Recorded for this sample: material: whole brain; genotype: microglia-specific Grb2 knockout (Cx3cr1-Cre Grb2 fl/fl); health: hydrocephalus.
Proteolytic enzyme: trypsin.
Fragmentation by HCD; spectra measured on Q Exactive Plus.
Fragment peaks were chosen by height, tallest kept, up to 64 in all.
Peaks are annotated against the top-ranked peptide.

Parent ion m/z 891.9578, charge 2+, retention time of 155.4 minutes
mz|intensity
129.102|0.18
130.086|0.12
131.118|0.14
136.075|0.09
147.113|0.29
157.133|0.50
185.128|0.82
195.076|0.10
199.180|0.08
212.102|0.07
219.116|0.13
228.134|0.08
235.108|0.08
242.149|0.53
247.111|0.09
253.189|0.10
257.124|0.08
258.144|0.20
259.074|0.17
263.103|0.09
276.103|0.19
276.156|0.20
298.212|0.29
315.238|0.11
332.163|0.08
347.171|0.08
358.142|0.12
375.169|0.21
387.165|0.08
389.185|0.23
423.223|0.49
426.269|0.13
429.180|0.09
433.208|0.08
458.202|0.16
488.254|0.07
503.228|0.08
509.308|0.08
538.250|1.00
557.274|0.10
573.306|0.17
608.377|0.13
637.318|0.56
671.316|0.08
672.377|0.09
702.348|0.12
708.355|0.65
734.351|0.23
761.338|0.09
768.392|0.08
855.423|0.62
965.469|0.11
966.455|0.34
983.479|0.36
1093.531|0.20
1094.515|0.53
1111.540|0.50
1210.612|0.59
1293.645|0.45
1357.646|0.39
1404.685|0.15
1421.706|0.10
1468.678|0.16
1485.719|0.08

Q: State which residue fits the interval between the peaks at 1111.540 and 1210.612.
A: That is a gap of 99.072, so it matches valine (V) (residue mass 99.068).

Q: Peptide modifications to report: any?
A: Yes, list oxidation on M5.

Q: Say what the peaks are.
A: {"147.113": "y1", "276.156": "y2", "423.223": "y3", "538.250": "y4", "637.318": "y5", "708.355": "y6", "855.423": "y7", "983.479": "y8", "1111.540": "y9", "1210.612": "y10", "1357.646": "y11", "185.128": "b2", "298.212": "b3", "426.269": "b4", "573.306": "b5", "672.377": "b6", "129.102": "y1-H2O", "130.086": "y1-NH3", "258.144": "y2-H2O", "965.469": "y8-H2O", "966.455": "y8-NH3", "1093.531": "y9-H2O", "1094.515": "y9-NH3", "1293.645": "y11-CH4SO", "1421.706": "y12-CH4SO", "1468.678": "y12-NH3", "734.351": "y12-H2O^2+", "509.308": "b5-CH4SO", "608.377": "b6-CH4SO", "157.133": "a2", "219.116": "internal M[+15.9949]V-CO", "228.134": "internal VQ", "235.108": "internal DF-CO", "242.149": "internal LQ", "247.111": "internal M[+15.9949]V", "257.124": "internal QQ", "263.103": "internal DF", "276.103": "internal QM[+15.9949]", "347.171": "internal QFA", "375.169": "internal QM[+15.9949]V", "389.185": "internal LQM[+15.9949]", "433.208": "internal FAVD", "488.254": "internal LQM[+15.9949]V", "503.228": "internal QM[+15.9949]VQ"}

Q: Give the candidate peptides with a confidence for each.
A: ALLQM[+15.9949]VQQFAVDFEK (very strong)

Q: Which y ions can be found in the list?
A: y1, y2, y3, y4, y5, y6, y7, y8, y9, y10 and y11.